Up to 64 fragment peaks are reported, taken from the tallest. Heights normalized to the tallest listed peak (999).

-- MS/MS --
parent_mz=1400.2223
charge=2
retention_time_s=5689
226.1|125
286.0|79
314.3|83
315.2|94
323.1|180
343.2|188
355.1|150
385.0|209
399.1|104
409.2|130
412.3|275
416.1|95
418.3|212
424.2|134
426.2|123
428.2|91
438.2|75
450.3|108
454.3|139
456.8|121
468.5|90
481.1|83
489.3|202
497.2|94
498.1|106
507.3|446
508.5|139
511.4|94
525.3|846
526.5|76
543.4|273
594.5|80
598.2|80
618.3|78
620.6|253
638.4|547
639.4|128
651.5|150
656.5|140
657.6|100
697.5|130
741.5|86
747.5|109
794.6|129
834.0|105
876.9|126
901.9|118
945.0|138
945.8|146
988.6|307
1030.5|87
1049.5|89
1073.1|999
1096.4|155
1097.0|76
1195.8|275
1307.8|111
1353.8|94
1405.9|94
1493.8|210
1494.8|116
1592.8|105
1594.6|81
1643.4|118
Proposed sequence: TVIATGLPASPGAAVGEIVFNSEEAEAAK (0.99)
Molecular formula: C123H199N31O43
Calculated monoisotopic mass: 2798.4338 Da
Mass error: -1.3 ppm
Share of listed intensity explained: 35%
Cleavages seen: 11 of 28
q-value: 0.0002
Observed mass: 2798.430 Da
Residues whose order the peaks leave open: T1-I3, A4-G6, P8-A9, P11-A14, G16-E17, I18-E23, E26-K29
Ions assigned: 314.3 is b3; 418.3 is y4; 468.5 is b5-H2O; 489.3 is y5; 525.3 is b6-H2O; 526.5 is b6-H2O+i; 543.4 is b6; 618.3 is y6; 638.4 is b7-H2O; 639.4 is b7-H2O+i; 656.5 is b7; 747.5 is y7 or y14(2+); 945.0 is y19(2+); 988.6 is y20(2+); 1307.8 is y12; 1493.8 is y14; 1494.8 is y14+i; 1592.8 is y15

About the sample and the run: Sample origin: Methylorubrum extorquens PA1. Sample conditions: strain: PA1; material: bacterial cells; setting: in planta (Arabidopsis thaliana phyllosphere). Protease for the digest: trypsin. Recorded with HCD fragmentation (instrument: Orbitrap Fusion). Fragment tolerance: 0.5 m/z.